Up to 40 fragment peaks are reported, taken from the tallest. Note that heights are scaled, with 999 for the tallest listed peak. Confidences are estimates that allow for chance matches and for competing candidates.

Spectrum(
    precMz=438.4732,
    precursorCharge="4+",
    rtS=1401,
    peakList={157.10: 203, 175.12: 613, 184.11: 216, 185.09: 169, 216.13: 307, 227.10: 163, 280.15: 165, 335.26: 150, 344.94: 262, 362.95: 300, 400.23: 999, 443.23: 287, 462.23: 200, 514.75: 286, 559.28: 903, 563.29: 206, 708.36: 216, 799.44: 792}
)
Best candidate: RKDPEPPEDKPASER
Match probability: 90%
Modifications: none
Chemical formula: C73H119N23O27
Backbone bonds with an ion: 5 of 14
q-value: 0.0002
Source protein: BLOC-1 related complex subunit 6 (BORCS6, F6Y8C7)
Position in protein: 110-124
Protein's organism: Equus caballus
Stretches of unproven order: R1-D3, P4-P6, P7-K10, A12-E14
Fragment assignments:
m/z 400.23: b3
m/z 559.28: y5
m/z 175.12: y1
m/z 514.75: y9²⁺
m/z 462.23: y4
m/z 280.15: y5²⁺
m/z 227.10: internal PE

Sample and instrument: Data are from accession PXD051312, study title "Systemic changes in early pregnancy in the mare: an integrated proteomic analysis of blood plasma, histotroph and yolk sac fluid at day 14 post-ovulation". Derived from Equus caballus. The sample was digested using trypsin. Which fragmentation method? HCD.